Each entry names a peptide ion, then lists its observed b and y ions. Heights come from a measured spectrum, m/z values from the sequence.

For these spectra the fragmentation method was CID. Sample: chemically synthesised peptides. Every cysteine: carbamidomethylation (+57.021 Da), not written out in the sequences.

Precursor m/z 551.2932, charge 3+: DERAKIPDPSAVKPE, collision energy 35
245.1132 8 y2
357.2007 3 b6++
364.2029 26 y7++
373.2082 2 y3
401.1779 1 b3
405.7271 16 b7++
421.7163 2 y8++
463.2405 100 b8++
470.2427 9 y9++
472.2766 3 y4
511.7669 3 b9++
526.7848 6 y10++
543.3137 12 y5
590.8015 4 b11++
600.3100 5 b5
626.3508 4 y12++
630.3457 6 y6
640.3357 8 b12++
704.3832 15 b13++
713.3940 14 b6
727.3985 50 y7
768.9227 2 y14++
810.4468 3 b7
842.4254 2 y8
925.4738 12 b8
939.4782 1 y9

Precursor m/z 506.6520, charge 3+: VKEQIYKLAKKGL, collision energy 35
228.1707 7 b2
315.2209 7 y6++
317.2183 7 y3
357.2133 3 b3
379.2683 4 y7++
445.3133 10 y4
460.8000 9 y8++
485.2718 5 b4
516.3504 10 y5
517.3420 7 y9++
537.3213 2 b9++
581.3713 18 y10++
598.3559 4 b5
601.3688 4 b10++
629.4344 19 y6
645.8926 100 y11++
665.4163 10 b11++
693.9270 2 b12++
709.9401 26 y12++
757.5294 9 y7
761.4192 5 b6
889.5142 4 b7
920.5928 3 y8

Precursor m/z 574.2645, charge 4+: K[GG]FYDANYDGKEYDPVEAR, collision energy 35
175.1190 3 y1
246.1561 13 y2
277.1421 2 b3++
286.1635 72 y5++
343.6770 8 y6++
369.5208 1 y9+++
370.1741 6 b5++
375.1987 57 y3
388.5279 1 y10+++
390.2136 9 b2
425.2087 3 y7++
427.1956 24 b6++
439.5350 4 b10+++
474.2671 17 y4
481.2246 32 y12+++
482.5493 5 b11+++
489.7300 6 y8++
508.7272 38 b7++
519.2390 12 y13+++
536.9037 8 b12+++
542.9180 10 y14+++
553.2769 31 b3
566.2407 32 b8++
582.2882 15 y10++
594.7515 4 b9++
607.5969 21 b14+++
635.6147 5 y16+++
639.8017 74 y11++
640.6198 53 b15+++
658.7990 2 b10++
668.3038 10 b4
683.6339 9 b16+++
684.6376 6 y17+++
686.3468 6 y6
707.3130 2 b17+++
721.3333 46 y12++
723.3203 9 b11++
739.3409 16 b5
778.3548 10 y13++
804.8519 6 b12++
853.3839 35 b6
862.3654 100 b13++
871.3868 5 y15++
910.8917 9 b14++
960.4260 2 b15++
978.4527 1 y8

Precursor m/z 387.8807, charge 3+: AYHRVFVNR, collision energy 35
175.1190 10 y1
235.1077 6 b2
264.6375 6 b4++
289.1619 3 y2
314.1717 10 b5++
317.6872 2 y5++
372.1666 10 b3
395.7378 8 y6++
437.2401 8 b7++
464.2672 100 y7++
494.2616 4 b8++
528.2678 3 b4
535.2987 7 y4
545.7989 16 y8++
634.3671 2 y5

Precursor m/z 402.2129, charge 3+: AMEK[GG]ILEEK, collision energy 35
147.1128 4 y1
203.0849 23 b2
259.6447 30 y4++
276.1554 13 y2
287.6363 8 b4++
316.1867 9 y5++
332.1275 7 b3
344.1783 39 b5++
437.2556 15 y6++
465.2417 7 b7++
501.7769 79 y7++
518.2820 100 y4
529.7630 2 b8++
567.2972 18 y8++
574.2654 18 b4
631.3661 10 y5
687.3494 26 b5

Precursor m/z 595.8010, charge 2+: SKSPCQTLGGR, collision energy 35
216.1343 26 b2
232.1404 1 y2
289.1619 5 y3
303.1663 15 b3
396.1951 2 y7++
402.2459 3 y4
444.7214 18 y8++
488.2375 27 y9++
503.2936 5 y5
508.7451 3 b10++
552.2849 4 y10++
560.2497 3 b5
631.3522 7 y6
688.3083 1 b6
789.3560 2 b7
791.3829 5 y7
888.4356 100 y8
902.4400 3 b8
975.4677 87 y9
1016.4830 2 b10

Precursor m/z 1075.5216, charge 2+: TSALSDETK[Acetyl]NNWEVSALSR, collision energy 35
373.2082 2 b4
375.2350 18 y3
446.2722 16 y4
460.2402 1 b5
531.2723 3 y9++
533.3042 100 y5
575.2672 7 b6
588.2938 2 y10++
632.3726 52 y6
695.3177 2 b12++
704.3098 9 b7
723.8704 2 y12++
761.4152 69 y7
788.3917 2 y13++
805.3574 8 b8
845.9052 4 y14++
852.8892 2 b15++
889.4212 10 y15++
944.9498 2 b17++
945.9633 24 y16++
947.4945 43 y8
975.4630 20 b9
981.4818 13 y17++
1061.5375 41 y9
1089.5059 6 b10
1175.5803 92 y10
1203.5488 16 b11
1345.6859 50 y11
1389.6281 25 b12
1446.7335 42 y12
1518.6707 26 b13
1575.7761 20 y13
1617.7391 41 b14
1690.8031 15 y14
1704.7711 8 b15
1775.8082 10 b16
1777.8351 19 y15
1888.8923 17 b17
1890.9192 1 y16
1975.9243 5 b18